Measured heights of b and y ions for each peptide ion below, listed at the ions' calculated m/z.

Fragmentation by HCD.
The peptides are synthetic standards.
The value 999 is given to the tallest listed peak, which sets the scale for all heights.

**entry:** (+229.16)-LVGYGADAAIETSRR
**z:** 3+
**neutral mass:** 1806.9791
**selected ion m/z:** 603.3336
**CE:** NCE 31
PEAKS
> 175.119: 250 [y1]
> 209.630: 10 [y3^2]
> 260.154: 210 [y4^2]
> 324.675: 40 [y5^2]
> 343.254: 160 [b1]
> 381.217: 90 [y6^2]
> 416.735: 60 [y7^2]
> 418.252: 20 [y3]
> 442.323: 100 [b2]
> 452.254: 999 [y8^2]
> 499.344: 90 [b3]
> 509.767: 40 [y9^2]
> 519.300: 40 [y4]
> 545.286: 10 [y10^2]
> 573.797: 20 [y11^2]
> 648.342: 30 [y5]
> 662.407: 50 [b4]
> 683.839: 50 [y13^2]
> 719.429: 50 [b5]
> 733.373: 80 [y14^2]
> 761.426: 20 [y6]
> 817.441: 60 [b14^2]
> 905.493: 40 [b7]
//

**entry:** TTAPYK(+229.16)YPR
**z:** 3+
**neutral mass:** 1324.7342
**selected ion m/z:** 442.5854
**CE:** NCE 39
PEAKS
> 175.119: 999 [y1]
> 203.103: 110 [b2]
> 272.172: 240 [y2]
> 396.750: 180 [y4^2]
> 435.235: 180 [y3]
> 478.282: 300 [y5^2]
> 526.808: 490 [y6^2]
> 562.327: 230 [y7^2]
> 612.851: 30 [y8^2]
> 792.493: 20 [y4]
> 955.556: 30 [y5]
> 1052.609: 20 [y6]
//

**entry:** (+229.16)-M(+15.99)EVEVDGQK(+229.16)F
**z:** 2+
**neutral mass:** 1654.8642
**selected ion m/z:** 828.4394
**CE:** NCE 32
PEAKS
> 377.206: 90 [b1]
> 506.248: 90 [b2]
> 523.344: 160 [y2]
> 605.317: 70 [b3]
> 651.403: 50 [y3]
> 708.424: 999 [y4]
> 734.359: 100 [b4]
> 745.900: 110 [b9^2]
> 823.451: 290 [y5]
> 833.428: 60 [b5]
> 922.520: 240 [y6]
> 948.455: 210 [b6]
> 1005.476: 10 [b7]
> 1051.562: 240 [y7]
> 1150.631: 190 [y8]
> 1279.673: 160 [y9]
//

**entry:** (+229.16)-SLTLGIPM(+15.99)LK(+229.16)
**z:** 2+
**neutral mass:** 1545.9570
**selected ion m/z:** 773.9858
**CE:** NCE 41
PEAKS
> 317.202: 347 [b1]
> 376.276: 273 [y1]
> 430.286: 284 [b2]
> 489.360: 168 [y2]
> 531.334: 442 [b3]
> 644.418: 252 [b4]
> 701.440: 999 [b5]
> 733.448: 116 [y4]
> 814.524: 379 [b6]
> 903.553: 11 [y6]
> 911.576: 21 [b7]
//

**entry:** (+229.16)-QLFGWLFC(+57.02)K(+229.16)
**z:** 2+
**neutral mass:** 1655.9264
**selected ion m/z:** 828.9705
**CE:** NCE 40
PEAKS
> 358.229: 999 [b1]
> 376.276: 320 [y1]
> 471.313: 639 [b2]
> 536.306: 380 [y2]
> 618.381: 310 [b3]
> 675.403: 320 [b4]
> 683.375: 440 [y3]
> 796.459: 290 [y4]
> 861.482: 260 [b5]
> 974.566: 180 [b6]
> 982.538: 90 [y5]
> 1039.560: 220 [y6]
> 1121.635: 60 [b7]
> 1186.628: 150 [y7]
> 1281.665: 10 [b8]
> 1299.712: 90 [y8]
//

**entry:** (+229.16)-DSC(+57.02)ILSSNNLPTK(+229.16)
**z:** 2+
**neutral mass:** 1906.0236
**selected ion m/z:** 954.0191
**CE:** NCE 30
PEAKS
> 345.197: 160 [b1]
> 376.276: 180 [y1]
> 432.229: 60 [b2]
> 477.323: 30 [y2]
> 574.376: 999 [y3]
> 592.260: 150 [b3]
> 687.460: 130 [y4]
> 705.344: 220 [b4]
> 801.503: 70 [y5]
> 818.428: 270 [b5]
> 905.460: 130 [b6]
> 915.546: 70 [y6]
> 992.492: 60 [b7]
> 1002.578: 110 [y7]
> 1089.610: 190 [y8]
> 1106.535: 60 [b8]
> 1202.694: 100 [y9]
> 1220.578: 180 [b9]
> 1315.778: 30 [y10]
> 1333.662: 260 [b10]
> 1475.809: 20 [y11]
> 1531.762: 20 [b12]
> 1562.841: 30 [y12]
//

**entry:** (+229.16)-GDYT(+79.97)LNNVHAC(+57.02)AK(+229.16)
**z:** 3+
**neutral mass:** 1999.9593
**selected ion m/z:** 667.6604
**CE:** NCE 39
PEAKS
> 287.192: 60 [b1]
> 376.276: 430 [y1]
> 402.219: 330 [b2]
> 408.223: 350 [y5^2]
> 447.313: 340 [y2]
> 514.779: 30 [y7^2]
> 565.282: 150 [b3]
> 607.344: 769 [y3]
> 678.381: 999 [y4]
> 815.440: 380 [y5]
> 914.508: 50 [y6]
> 1087.466: 40 [b7]
//

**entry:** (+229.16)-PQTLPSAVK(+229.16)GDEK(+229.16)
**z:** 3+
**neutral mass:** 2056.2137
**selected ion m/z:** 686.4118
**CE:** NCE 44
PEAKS
> 376.276: 579 [y1]
> 455.282: 719 [b2]
> 505.318: 689 [y2]
> 517.816: 80 [y5^2]
> 556.329: 999 [b3]
> 567.350: 60 [y6^2]
> 602.869: 50 [y7^2]
> 620.345: 80 [y3]
> 646.385: 20 [y8^2]
> 669.413: 539 [b4]
> 677.367: 380 [y4]
> 690.934: 50 [b9^2]
> 694.911: 260 [y9^2]
> 751.453: 30 [y10^2]
> 766.466: 30 [b5]
> 776.959: 80 [b11^2]
> 801.977: 20 [y11^2]
> 853.498: 80 [b6]
> 924.535: 100 [b7]
> 1023.604: 60 [b8]
> 1034.625: 90 [y5]
> 1291.762: 30 [y8]
> 1388.815: 160 [y9]
//

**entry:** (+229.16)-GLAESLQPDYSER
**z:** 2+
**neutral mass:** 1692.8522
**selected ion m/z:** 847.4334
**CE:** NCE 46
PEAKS
> 175.119: 999 [y1]
> 287.192: 929 [b1]
> 304.162: 100 [y2]
> 391.194: 130 [y3]
> 400.276: 699 [b2]
> 471.313: 519 [b3]
> 554.257: 759 [y4]
> 600.355: 809 [b4]
> 687.387: 719 [b5]
> 766.337: 110 [y6]
> 800.472: 100 [b6]
> 928.530: 60 [b7]
> 1007.479: 10 [y8]
> 1094.511: 40 [y9]
//

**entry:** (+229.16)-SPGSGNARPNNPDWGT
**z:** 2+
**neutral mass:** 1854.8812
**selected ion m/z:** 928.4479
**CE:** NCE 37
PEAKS
> 317.202: 799 [b1]
> 363.166: 30 [y3]
> 471.276: 40 [b3]
> 478.759: 40 [b8^2]
> 558.308: 50 [b4]
> 575.246: 100 [y5]
> 584.307: 40 [b10^2]
> 615.330: 60 [b5]
> 641.328: 140 [b11^2]
> 689.855: 50 [b12^2]
> 729.373: 90 [b6]
> 747.368: 999 [b13^2]
> 770.350: 40 [y15^2]
> 800.410: 100 [b7]
> 840.408: 50 [b14^2]
> 868.919: 120 [b15^2]
> 900.385: 100 [y8]
> 956.511: 60 [b8]
> 1056.486: 40 [y9]
> 1127.523: 30 [y10]
> 1241.566: 40 [y11]
> 1281.650: 30 [b11]
> 1298.587: 30 [y12]
> 1442.641: 30 [y14]
> 1539.693: 320 [y15]
//